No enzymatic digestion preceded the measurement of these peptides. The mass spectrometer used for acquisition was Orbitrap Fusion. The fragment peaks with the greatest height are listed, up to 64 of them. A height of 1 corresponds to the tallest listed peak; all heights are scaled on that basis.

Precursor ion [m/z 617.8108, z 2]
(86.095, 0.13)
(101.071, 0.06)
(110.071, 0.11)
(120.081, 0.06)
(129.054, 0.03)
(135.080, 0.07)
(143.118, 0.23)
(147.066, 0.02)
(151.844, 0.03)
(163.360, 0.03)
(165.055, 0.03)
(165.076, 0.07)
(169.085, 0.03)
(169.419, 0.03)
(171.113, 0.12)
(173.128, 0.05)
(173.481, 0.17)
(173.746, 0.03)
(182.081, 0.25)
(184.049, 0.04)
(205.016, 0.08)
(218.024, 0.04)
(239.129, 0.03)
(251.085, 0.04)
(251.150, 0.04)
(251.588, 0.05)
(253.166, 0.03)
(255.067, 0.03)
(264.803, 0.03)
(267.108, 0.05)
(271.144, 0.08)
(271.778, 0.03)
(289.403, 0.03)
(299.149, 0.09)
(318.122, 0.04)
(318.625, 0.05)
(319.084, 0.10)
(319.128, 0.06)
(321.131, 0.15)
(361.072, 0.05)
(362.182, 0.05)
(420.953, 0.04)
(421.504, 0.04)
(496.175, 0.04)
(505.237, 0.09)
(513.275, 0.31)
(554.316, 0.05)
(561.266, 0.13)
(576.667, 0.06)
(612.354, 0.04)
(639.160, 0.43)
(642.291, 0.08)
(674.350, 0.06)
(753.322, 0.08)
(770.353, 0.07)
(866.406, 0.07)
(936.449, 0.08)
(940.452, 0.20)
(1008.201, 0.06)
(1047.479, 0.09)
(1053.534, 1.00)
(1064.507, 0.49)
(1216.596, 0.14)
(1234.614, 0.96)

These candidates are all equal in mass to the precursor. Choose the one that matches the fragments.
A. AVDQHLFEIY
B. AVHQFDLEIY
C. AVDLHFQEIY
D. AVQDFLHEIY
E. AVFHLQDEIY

D; AVQDFLHEIY. Matches (b and y ions) = 5 for A, 5 for B, 5 for C, 8 for D and 5 for E.

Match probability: 0.99
What each peak is: 182.081 y1 | 936.449 y7 | 1064.507 y8 | 171.113 b2 | 561.266 b5 | 674.350 b6 | 940.452 b8 | 1053.534 b9 | 1047.479 y8-NH3 | 143.118 a2 | 1234.614 precursor | 251.150 internal LH | 267.108 internal HE | 86.095 imm. L/I | 101.071 imm. Q | 110.071 imm. H | 120.081 imm. F